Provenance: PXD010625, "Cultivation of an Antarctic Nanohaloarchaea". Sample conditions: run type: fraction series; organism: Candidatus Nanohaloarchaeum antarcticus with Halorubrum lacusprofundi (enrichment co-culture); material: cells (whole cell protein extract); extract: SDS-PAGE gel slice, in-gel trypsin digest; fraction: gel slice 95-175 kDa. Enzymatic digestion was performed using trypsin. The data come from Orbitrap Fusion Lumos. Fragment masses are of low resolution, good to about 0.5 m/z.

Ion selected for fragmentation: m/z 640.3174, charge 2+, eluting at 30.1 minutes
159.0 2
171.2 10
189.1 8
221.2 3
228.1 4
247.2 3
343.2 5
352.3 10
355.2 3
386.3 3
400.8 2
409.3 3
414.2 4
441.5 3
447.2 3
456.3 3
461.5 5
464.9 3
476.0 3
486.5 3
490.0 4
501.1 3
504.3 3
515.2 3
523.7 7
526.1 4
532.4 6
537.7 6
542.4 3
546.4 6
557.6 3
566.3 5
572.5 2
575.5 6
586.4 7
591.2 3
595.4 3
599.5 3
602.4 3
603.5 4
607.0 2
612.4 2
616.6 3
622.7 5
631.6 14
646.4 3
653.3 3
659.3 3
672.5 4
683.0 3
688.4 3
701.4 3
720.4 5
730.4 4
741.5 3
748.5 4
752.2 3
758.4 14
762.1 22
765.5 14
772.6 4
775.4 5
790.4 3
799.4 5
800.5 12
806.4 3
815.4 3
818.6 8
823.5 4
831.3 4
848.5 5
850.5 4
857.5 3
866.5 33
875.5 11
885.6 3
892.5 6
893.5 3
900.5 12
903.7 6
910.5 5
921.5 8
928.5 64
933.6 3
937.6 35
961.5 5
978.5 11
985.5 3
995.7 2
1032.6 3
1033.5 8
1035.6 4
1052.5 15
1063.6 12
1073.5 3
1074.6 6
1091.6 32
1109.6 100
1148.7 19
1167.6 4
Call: GLGDATREQYGL 99%
Modifications: none
Backbone bonds with an ion: 9 of 11
Precursor neutral mass: 1278.620 Da
Fragment annotation:
mz,ion
1109.6,y10
928.5,b9
937.6,y8
866.5,y7
1091.6,b10
1148.7,b11
1052.5,y9
631.6,p-H2O 2+
765.5,y6
800.5,b8
1063.6,a10
900.5,a9
171.2,b2
352.3,y3
189.1,y2
1074.6,b10-NH3
910.5,b9-H2O
848.5,y7-H2O
343.2,b4
1035.6,y9-NH3
228.1,b3
414.2,b5
515.2,b6
386.3,a5